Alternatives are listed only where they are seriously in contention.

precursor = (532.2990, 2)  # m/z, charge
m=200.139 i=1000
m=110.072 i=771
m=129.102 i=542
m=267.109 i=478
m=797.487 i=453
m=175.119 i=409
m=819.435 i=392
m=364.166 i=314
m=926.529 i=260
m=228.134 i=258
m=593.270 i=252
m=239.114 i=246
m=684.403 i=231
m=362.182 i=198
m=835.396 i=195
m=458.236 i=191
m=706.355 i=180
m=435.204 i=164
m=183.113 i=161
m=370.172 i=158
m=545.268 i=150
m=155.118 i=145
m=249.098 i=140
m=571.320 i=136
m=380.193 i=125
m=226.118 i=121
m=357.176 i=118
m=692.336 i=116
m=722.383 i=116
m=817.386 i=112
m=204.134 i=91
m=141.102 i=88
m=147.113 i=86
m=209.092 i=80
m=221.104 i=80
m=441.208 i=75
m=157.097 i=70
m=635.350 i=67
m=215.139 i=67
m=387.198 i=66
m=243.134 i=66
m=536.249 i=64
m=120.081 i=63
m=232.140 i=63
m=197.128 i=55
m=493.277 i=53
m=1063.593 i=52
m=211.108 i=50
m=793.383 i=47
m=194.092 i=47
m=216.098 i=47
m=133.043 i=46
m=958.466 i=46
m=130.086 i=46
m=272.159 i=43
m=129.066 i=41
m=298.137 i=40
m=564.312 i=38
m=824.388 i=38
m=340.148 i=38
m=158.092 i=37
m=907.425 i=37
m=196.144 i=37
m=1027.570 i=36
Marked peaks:
- 110.072: imm H
- 158.092: y1-NH3
- 175.119: y1
- 215.139: internal-EI-CO
- 239.114: a2
- 243.134: internal-EI
- 249.098: b2-H2O
- 267.109: b2
- 362.182: b3-H2O
- 370.172: y3-NH3
- 380.193: b3
- 387.198: y3
- 441.208: y4-NH3
- 458.236: y4
- 493.277: b4
- 571.320: y5
- 684.403: y6
- 797.487: y7
- 926.529: y8
- 1063.593: precursor
Ranked matches: {"HEILIAPDR": 0.99}
PTMs: none
Elemental formula: C47H78N14O14
Monoisotopic mass: 1062.5822 Da
Mass error: +1.2 ppm
Cleavages seen: 7 of 8
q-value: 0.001
Residues whose order the peaks leave open: P7-D8

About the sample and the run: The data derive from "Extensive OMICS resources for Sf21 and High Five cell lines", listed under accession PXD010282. Species in the dataset: Spodoptera frugiperda and Trichoplusia ni. Sample conditions: strain: Sf21; material: cells; extract: tryptic peptides, high pH reversed-phase prefractionated; method: MaxQuant Andromeda peak list, HCD FTMS. Digestion: trypsin. Note that fragments of known charge are reported as if singly charged.